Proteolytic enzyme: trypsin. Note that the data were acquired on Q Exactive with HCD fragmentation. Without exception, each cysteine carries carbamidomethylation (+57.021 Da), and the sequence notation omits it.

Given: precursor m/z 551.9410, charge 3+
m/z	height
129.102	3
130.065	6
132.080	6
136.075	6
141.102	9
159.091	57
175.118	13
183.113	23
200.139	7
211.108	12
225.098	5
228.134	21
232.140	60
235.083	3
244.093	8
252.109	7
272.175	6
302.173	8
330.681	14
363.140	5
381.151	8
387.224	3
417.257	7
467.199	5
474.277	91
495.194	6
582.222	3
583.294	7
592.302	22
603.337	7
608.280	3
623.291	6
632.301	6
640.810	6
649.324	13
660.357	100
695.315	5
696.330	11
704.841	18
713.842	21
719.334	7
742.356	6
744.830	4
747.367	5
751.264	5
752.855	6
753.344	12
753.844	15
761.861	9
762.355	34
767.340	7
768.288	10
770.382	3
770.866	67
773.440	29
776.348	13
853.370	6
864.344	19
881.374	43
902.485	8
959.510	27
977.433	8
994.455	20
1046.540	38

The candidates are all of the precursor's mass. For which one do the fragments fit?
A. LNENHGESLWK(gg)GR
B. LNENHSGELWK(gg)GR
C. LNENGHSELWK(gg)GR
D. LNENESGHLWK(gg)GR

Option: B; peptide: LNENHSGELWK(gg)GR. A count of matched b and y ions gives 16 for A, 19 for B, 15 for C and 14 for D.

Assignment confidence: 99%
Peak labels: 159.091 -> imm. W | 175.118 -> y1 | 200.139 -> a2 | 211.108 -> b2-17 | 225.098 -> internal-HS | 228.134 -> b2 | 232.140 -> y2 | 244.093 -> internal-NE | 252.109 -> internal-NH | 330.681 -> y4^2+ | 363.140 -> internal-ENH-18 | 381.151 -> internal-ENH | 387.224 -> y5^2+ | 474.277 -> y3 | 495.194 -> internal-NENH | 583.294 -> y9-18^2+ | 592.302 -> y9^2+ | 608.280 -> b5 | 640.810 -> y10-17^2+ | 649.324 -> y10^2+ | 660.357 -> y4 | 695.315 -> b6 | 704.841 -> y11-18^2+ | 713.842 -> y11^2+ | 761.861 -> y12-18^2+ | 762.355 -> y12-17^2+ | 770.866 -> y12^2+ | 773.440 -> y5 | 864.344 -> b8-17 | 881.374 -> b8 | 902.485 -> y6 | 959.510 -> y7 | 977.433 -> b9-17 | 994.455 -> b9 | 1046.540 -> y8